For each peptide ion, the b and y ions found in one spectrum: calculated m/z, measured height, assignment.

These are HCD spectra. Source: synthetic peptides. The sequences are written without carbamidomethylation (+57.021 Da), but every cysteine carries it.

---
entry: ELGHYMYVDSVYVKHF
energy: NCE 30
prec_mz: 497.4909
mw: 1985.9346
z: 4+
mz: [166.086, 219.111, 243.134, 265.658, 303.145, 347.190, 365.194, 396.724, 419.549, 431.240, 437.214, 440.240, 497.753, 530.309, 547.287, 582.277, 619.971, 628.819, 693.372, 731.318, 775.871, 792.440, 879.472, 894.381, 994.499, 1093.568]
RelativeIntensity: [29, 3, 3, 1, 53, 15, 3, 13, 2, 25, 3, 23, 75, 19, 36, 100, 3, 18, 54, 1, 3, 9, 12, 3, 15, 1]
ann: ["y1", "b4^2+", "b2", "y4^2+", "y2", "y5^2+", "y9^3+", "y6^2+", "y10^3+", "y3", "b4", "y7^2+", "y8^2+", "y4", "y9^2+", "y14^3+", "y15^3+", "y10^2+", "y5", "b6", "y12^2+", "y6", "y7", "b7", "y8", "y9"]

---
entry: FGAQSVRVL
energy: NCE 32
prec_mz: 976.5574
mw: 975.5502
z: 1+
mz: [205.097, 276.134, 387.271, 404.193, 590.293, 746.394, 845.463]
RelativeIntensity: [13, 16, 18, 38, 19, 100, 42]
ann: ["b2", "b3", "y3", "b4", "b6", "b7", "b8"]

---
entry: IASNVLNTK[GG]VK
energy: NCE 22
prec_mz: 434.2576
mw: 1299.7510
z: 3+
mz: [147.113, 185.128, 246.181, 295.187, 352.208, 386.203, 408.751, 458.285, 485.272, 488.319, 515.306, 528.296, 558.822, 589.367, 594.341, 598.356, 703.410, 712.399, 816.494, 915.562]
RelativeIntensity: [7, 17, 13, 3, 5, 11, 4, 3, 65, 15, 2, 2, 15, 29, 20, 5, 100, 2, 19, 4]
ann: ["y1", "b2", "y2", "y4^2+", "y5^2+", "b4", "y6^2+", "y7^2+", "b5", "y3", "y8^2+", "b9^2+", "y9^2+", "y4", "y10^2+", "b6", "y5", "b7", "y6", "y7"]

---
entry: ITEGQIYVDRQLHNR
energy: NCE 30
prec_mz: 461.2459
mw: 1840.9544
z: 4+
mz: [175.119, 213.614, 215.139, 289.162, 400.879, 412.236, 426.221, 438.574, 469.749, 519.284, 529.262, 539.305, 576.964, 600.815, 657.357, 667.363, 721.387, 749.897, 805.409, 814.419]
RelativeIntensity: [4, 1, 10, 3, 5, 18, 5, 2, 14, 38, 4, 1, 1, 100, 49, 1, 11, 87, 3, 11]
ann: ["y1", "y3^2+", "b2", "y2", "y9^3+", "y6^2+", "y3", "y10^3+", "y7^2+", "y8^2+", "b5", "y4", "y14^3+", "y9^2+", "y10^2+", "y5", "y11^2+", "y12^2+", "b7", "y13^2+"]

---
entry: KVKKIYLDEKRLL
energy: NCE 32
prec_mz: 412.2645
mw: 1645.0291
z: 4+
mz: [132.102, 228.171, 265.195, 329.716, 330.211, 356.266, 387.229, 401.287, 437.300, 443.771, 467.957, 473.629, 484.361, 494.813, 506.652, 525.303, 529.382, 581.845, 597.445, 645.893, 658.425, 709.940, 773.452, 886.536, 1049.599]
RelativeIntensity: [24, 29, 15, 100, 34, 20, 20, 56, 5, 44, 15, 12, 7, 15, 22, 76, 46, 24, 5, 39, 34, 15, 68, 29, 22]
ann: ["y1", "b2", "y4^2+", "y5^2+", "b8^3+", "b3", "y6^2+", "y3", "b7^2+", "y7^2+", "b11^3+", "y11^3+", "b4", "b8^2+", "y12^3+", "y8^2+", "y4", "y9^2+", "b5", "y10^2+", "y5", "y11^2+", "y6", "y7", "y8"]

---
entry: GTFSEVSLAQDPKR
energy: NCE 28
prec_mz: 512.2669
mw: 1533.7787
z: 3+
mz: [159.076, 175.119, 200.637, 258.150, 306.145, 322.180, 357.698, 393.177, 400.267, 414.240, 457.756, 507.291, 515.294, 522.219, 571.812, 615.328, 643.352, 688.862, 714.389, 827.473, 914.505, 1013.574]
RelativeIntensity: [25, 7, 8, 1, 3, 3, 15, 4, 32, 17, 71, 74, 12, 1, 45, 100, 20, 47, 31, 10, 24, 5]
ann: ["b2", "y1", "y3^2+", "y4^2+", "b3", "y5^2+", "y6^2+", "b4", "y3", "y7^2+", "y8^2+", "y9^2+", "y4", "b5", "y10^2+", "y11^2+", "y5", "y12^2+", "y6", "y7", "y8", "y9"]

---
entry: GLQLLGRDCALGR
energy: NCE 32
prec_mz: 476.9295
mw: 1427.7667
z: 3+
mz: [171.113, 175.119, 232.140, 299.171, 345.224, 412.255, 416.262, 452.725, 509.267, 565.809, 576.292, 629.838, 691.319]
RelativeIntensity: [16, 10, 7, 15, 5, 3, 6, 70, 87, 100, 14, 90, 7]
ann: ["b2", "y1", "y2", "b3", "y3", "b4", "y4", "y8^2+", "y9^2+", "y10^2+", "y5", "y11^2+", "y6"]

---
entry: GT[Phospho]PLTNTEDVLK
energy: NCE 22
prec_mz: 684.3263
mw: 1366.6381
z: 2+
mz: [147.113, 239.043, 260.197, 359.265, 449.180, 474.292, 550.227, 565.309, 603.335, 655.816, 704.383, 818.425, 919.473, 1032.557, 1129.610]
RelativeIntensity: [4, 3, 3, 2, 5, 2, 3, 100, 1, 2, 4, 11, 21, 3, 6]
ann: ["y1", "b2", "y2", "y3", "b4", "y4", "b5", "y10^2+", "y5", "y11^2+", "y6", "y7", "y8", "y9", "y10"]

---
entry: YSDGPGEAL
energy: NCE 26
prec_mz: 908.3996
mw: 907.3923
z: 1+
mz: [486.256, 520.204, 543.277, 577.225, 658.304, 706.268, 745.336, 777.305]
RelativeIntensity: [100, 8, 59, 21, 30, 98, 9, 91]
ann: ["y5", "b5", "y6", "b6", "y7", "b7", "y8", "b8"]

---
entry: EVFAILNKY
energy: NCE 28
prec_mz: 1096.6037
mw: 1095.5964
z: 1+
mz: [229.118, 310.176, 376.187, 424.219, 447.224, 537.303, 560.308, 650.387, 673.392, 721.424, 787.435, 868.493, 915.530, 967.561]
RelativeIntensity: [6, 15, 28, 29, 100, 46, 86, 18, 33, 13, 9, 16, 9, 1]
ann: ["b2", "y2", "b3", "y3", "b4", "y4", "b5", "y5", "b6", "y6", "b7", "y7", "b8", "y8"]

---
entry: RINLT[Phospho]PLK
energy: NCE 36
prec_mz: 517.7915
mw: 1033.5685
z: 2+
mz: [147.113, 260.197, 270.192, 357.250, 384.235, 497.319, 888.470]
RelativeIntensity: [100, 17, 5, 53, 31, 29, 4]
ann: ["y1", "y2", "b2", "y3", "b3", "b4", "b7"]